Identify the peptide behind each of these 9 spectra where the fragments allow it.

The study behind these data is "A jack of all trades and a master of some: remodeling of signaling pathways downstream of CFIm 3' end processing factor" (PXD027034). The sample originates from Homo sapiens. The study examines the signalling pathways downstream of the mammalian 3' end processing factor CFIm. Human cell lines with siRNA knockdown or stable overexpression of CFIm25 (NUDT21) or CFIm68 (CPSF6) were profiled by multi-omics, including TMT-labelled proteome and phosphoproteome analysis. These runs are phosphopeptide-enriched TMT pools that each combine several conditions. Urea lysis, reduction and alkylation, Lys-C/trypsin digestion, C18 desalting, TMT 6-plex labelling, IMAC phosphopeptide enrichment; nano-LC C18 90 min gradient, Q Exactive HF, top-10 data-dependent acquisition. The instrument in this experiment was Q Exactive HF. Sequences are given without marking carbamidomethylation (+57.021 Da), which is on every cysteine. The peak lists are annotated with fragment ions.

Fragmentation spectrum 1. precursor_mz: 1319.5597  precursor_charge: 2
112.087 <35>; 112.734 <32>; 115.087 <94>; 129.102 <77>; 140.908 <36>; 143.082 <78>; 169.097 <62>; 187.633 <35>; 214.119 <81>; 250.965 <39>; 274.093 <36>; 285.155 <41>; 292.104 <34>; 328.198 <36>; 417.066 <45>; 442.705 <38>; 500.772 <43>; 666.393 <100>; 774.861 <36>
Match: unassigned
Neutral mass: 2637.105 Da

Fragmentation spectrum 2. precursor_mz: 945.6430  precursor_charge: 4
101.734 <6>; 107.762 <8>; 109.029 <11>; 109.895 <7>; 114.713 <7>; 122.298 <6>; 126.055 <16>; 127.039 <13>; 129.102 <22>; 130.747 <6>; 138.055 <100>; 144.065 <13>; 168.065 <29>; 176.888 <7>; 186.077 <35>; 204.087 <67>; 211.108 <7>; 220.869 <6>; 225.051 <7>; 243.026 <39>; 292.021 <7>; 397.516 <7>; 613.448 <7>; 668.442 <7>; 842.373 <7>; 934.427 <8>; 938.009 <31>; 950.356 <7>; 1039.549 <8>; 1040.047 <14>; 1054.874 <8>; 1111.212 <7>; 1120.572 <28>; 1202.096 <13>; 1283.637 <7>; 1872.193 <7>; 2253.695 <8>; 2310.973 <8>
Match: unknown
Neutral mass: 3778.543 Da

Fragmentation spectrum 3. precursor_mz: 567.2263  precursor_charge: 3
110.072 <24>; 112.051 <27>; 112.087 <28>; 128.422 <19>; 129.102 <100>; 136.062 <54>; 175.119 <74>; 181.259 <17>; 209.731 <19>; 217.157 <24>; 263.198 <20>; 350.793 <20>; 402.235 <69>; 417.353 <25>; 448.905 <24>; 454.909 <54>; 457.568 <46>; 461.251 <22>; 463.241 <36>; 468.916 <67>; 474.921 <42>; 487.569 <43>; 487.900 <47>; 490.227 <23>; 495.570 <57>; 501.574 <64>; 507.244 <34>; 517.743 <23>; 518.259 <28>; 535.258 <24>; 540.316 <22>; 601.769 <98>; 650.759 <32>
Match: not identified
Neutral mass: 1698.657 Da

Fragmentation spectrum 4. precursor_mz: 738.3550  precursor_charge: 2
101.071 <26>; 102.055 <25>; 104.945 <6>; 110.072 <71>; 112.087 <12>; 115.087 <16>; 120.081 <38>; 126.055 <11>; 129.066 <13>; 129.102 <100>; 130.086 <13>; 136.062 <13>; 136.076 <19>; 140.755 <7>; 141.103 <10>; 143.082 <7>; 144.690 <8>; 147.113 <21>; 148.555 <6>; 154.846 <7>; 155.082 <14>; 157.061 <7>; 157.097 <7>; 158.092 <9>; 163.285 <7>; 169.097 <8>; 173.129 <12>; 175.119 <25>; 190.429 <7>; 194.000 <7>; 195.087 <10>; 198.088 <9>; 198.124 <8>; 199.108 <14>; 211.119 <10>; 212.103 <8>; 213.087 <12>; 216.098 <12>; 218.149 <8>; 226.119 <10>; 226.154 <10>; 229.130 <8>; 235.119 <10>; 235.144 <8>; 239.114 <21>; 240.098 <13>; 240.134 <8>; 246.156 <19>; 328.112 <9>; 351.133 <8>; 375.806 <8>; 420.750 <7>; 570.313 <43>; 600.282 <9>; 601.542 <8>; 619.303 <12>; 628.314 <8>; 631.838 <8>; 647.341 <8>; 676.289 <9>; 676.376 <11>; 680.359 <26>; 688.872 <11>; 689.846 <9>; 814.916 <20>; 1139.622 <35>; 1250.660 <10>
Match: not identified
Neutral mass: 1474.695 Da

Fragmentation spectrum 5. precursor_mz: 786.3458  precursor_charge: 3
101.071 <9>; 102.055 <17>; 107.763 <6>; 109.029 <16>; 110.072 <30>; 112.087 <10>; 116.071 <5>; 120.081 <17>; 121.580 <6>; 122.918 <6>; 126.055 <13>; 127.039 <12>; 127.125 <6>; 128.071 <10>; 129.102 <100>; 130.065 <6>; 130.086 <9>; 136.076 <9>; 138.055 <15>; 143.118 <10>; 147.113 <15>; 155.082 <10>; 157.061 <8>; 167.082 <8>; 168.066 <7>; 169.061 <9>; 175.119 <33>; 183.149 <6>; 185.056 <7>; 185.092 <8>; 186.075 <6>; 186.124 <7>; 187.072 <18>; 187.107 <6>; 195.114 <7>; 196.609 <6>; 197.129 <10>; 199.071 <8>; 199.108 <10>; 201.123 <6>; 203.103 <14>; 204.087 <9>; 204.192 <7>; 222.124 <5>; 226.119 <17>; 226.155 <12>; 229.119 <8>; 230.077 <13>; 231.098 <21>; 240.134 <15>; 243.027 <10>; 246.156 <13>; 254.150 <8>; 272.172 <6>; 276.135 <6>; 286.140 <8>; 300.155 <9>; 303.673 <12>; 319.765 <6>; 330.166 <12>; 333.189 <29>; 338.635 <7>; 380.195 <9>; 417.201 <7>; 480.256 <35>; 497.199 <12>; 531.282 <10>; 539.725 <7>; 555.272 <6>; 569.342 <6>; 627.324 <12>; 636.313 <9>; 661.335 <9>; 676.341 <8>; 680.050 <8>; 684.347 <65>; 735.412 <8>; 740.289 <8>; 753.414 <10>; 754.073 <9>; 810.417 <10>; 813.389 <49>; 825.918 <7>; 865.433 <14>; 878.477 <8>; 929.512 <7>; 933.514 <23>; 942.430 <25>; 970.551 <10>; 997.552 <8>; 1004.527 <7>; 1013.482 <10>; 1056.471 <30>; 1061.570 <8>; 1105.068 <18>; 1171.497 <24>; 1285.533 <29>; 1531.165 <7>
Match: unknown
Neutral mass: 2356.016 Da

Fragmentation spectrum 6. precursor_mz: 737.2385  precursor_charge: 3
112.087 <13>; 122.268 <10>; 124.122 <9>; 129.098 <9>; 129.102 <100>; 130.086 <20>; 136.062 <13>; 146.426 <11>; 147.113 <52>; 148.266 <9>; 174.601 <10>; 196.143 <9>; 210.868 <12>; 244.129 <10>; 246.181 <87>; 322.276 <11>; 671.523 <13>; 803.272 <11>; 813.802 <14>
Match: no confident match
Neutral mass: 2208.694 Da

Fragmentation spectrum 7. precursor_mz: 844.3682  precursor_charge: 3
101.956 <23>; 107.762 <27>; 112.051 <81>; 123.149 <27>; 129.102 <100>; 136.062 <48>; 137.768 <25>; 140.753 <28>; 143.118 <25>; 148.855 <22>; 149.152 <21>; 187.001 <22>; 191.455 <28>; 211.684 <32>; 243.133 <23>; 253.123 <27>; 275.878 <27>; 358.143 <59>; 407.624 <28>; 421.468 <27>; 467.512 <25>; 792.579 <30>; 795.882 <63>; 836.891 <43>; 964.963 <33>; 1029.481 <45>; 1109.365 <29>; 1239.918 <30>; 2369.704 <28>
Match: unidentified
Neutral mass: 2530.083 Da

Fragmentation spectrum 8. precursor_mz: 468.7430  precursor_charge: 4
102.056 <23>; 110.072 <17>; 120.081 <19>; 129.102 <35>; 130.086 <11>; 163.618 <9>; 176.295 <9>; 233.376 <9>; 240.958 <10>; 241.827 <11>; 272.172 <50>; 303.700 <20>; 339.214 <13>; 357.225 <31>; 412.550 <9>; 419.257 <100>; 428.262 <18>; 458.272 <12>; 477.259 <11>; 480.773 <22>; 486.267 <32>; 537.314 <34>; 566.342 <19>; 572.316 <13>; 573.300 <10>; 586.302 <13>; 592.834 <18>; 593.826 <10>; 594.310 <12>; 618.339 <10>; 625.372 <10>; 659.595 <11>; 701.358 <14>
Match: unassigned
Neutral mass: 1870.943 Da

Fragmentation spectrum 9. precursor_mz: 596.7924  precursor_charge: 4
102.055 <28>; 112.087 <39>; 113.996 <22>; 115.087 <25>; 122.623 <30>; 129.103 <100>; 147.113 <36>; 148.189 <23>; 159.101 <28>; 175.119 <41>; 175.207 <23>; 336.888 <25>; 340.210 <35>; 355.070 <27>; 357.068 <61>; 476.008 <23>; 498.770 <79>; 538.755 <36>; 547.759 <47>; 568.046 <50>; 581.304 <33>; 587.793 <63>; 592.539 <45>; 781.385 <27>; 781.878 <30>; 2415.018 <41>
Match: no peptide assigned
Neutral mass: 2383.140 Da